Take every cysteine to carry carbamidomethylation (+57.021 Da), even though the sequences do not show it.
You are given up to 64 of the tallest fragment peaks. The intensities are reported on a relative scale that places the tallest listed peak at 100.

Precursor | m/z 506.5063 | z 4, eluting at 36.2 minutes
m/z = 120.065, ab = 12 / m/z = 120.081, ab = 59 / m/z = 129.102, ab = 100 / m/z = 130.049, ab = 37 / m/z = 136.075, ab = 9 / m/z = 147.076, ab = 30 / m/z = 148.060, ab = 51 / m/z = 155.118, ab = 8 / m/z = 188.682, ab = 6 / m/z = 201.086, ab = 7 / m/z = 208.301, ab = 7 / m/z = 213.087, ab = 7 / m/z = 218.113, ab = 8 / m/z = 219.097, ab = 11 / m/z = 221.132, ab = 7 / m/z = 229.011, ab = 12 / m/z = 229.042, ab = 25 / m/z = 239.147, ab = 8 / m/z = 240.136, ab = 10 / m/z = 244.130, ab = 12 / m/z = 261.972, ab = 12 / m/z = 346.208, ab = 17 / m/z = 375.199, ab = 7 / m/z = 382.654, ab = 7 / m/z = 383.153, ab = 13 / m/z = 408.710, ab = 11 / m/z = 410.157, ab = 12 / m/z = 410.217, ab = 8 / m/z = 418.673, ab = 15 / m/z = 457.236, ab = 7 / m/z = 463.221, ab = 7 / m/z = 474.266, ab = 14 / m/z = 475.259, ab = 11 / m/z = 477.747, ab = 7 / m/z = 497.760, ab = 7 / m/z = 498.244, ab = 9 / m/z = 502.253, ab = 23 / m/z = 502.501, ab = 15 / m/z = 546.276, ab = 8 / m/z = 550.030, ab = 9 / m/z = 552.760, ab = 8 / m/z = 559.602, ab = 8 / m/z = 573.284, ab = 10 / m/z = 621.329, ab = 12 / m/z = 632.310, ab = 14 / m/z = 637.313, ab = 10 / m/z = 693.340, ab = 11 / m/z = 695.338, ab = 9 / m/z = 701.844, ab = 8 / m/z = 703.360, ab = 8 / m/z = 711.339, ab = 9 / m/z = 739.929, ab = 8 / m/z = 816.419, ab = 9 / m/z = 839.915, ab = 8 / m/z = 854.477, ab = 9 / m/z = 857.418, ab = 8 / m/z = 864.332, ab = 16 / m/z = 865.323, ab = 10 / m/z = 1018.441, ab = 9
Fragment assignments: 147.076 y1, 218.113 y2, 346.208 y3, 474.266 y4, 621.329 y5, 632.310 y16+++, 244.130 b2, 816.419 b7, 408.710 b7++, 637.313 b11++, 701.844 b12++, 130.049 y1-NH3, 201.086 y2-NH3, 457.236 y4-NH3, 693.340 b12-NH3++, 502.253 precursor-NH3++++, 120.081 immonium F, 502.501 precursor-NH3++++ iso1
Sequences that fit:
- KDESRISKAEEEFQKAQ (99%)
Molecular formula: C85H139N25O32
Monoisotopic mass: 2022.0018 Da
Precursor error: -2.8 ppm
Matched intensity: 37%
Bond coverage: 9 of 16
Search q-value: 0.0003
Source protein: Amphiphysin (AMPH, P49418)
Species: Homo sapiens
Measured neutral mass: 2021.996 Da
Residues the ladder does not order: E3-S7, K8-E11

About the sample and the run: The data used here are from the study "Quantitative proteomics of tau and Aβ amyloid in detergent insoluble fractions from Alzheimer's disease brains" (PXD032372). Derived from Homo sapiens. Recorded for this sample: material: frontal cortex; clinical group: Alzheimer's disease. Cleaved with Lys-N. MS/MS on Orbitrap Eclipse, fragmentation by HCD.